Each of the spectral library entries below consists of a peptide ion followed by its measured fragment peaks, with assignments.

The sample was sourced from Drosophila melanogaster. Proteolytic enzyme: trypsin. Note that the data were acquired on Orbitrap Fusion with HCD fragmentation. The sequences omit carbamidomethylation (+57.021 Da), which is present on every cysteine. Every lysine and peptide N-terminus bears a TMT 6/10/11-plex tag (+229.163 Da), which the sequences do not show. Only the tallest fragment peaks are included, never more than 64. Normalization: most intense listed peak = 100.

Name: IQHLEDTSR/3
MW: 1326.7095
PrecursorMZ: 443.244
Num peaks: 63
110.07 100 immonium H
112.09 3 immonium R-17
115.09 2
116.07 3
158.09 7 y1-17
161.09 1 internal-TS-28
171.08 1 internal-TS-18
175.12 13 y1
176.16 1
189.09 3 internal-TS
199.07 1 internal-DT-18
202.12 1
215.14 2 internal-LE-28
217.08 2 internal-DT
221.10 3
223.15 2 internal-HL-28
227.07 2 internal-ED-18
227.11 1
230.17 13 intact tag
243.13 2 internal-LE
245.08 2 internal-ED
245.12 7 y2-17
249.10 3
251.15 1 internal-HL
262.15 3 y2
282.18 7
282.69 2
286.10 1
290.69 11
296.18 2 b3-17^2
304.69 7 b3^2
315.26 12 a1
319.17 2
328.11 2
342.27 2
343.25 29 b1
344.29 1
345.19 2 y3-18
346.17 2 y3-17
358.16 1 internal-LED
360.28 8
363.20 24 y3
425.75 1 b5^2
427.32 1
429.21 2 y7^2
460.21 1 y4-18
461.20 2 y4-17
470.31 1
471.31 67 b2
478.22 12 y4
483.27 1 b6^2
563.35 1
580.38 9 a3
589.26 6 y5-18
590.24 1 y5-17
591.34 2 b3-17
607.27 26 y5
608.37 15 b3
617.25 1
702.34 1 y6-18
720.35 16 y6
730.34 1
857.41 2 y7
Certainty: confident, 99%